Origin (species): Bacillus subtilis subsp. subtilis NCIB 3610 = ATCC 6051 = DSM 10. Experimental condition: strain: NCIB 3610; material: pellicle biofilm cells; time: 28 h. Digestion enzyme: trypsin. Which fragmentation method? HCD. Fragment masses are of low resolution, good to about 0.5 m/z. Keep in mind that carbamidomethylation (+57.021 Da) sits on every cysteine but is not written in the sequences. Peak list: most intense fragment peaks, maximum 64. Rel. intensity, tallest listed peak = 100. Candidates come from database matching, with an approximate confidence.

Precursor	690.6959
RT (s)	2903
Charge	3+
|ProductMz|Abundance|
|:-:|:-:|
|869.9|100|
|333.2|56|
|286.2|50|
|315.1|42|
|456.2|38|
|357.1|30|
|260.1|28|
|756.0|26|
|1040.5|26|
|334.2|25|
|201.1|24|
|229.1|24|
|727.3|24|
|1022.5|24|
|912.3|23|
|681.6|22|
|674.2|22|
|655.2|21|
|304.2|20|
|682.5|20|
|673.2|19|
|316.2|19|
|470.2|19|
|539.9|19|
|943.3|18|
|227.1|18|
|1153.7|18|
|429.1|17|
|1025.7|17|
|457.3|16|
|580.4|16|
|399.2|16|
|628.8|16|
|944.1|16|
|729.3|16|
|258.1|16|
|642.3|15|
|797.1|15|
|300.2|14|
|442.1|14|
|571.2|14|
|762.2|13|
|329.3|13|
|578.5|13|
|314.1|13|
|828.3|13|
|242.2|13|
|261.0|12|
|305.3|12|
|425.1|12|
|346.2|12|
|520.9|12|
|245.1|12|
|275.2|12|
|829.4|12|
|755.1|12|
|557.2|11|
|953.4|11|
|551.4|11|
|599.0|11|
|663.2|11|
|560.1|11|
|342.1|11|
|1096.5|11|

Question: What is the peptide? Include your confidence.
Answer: GKFPMGMGGEHLVSWPVIK
Match probability: 99%

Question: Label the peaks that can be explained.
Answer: 242.2 (y2-H2O) | 260.1 (y2) | 315.1 (b3-H2O) | 333.2 (b3) | 342.1 (y3-NH3) | 456.2 (y4) | 539.9 (y9^2) | 642.3 (y5) | 727.3 (y13^2) | 729.3 (y6) | 828.3 (y7) | 869.9 (y16^2) | 943.3 (y17^2)

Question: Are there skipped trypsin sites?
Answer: The missed-cleavage count is 1, with no cut after K2.

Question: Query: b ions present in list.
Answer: b3.

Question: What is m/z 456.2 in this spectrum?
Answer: Ion y4 is the peak at m/z 456.2: the last 4 residues (PVIK), charge 1+.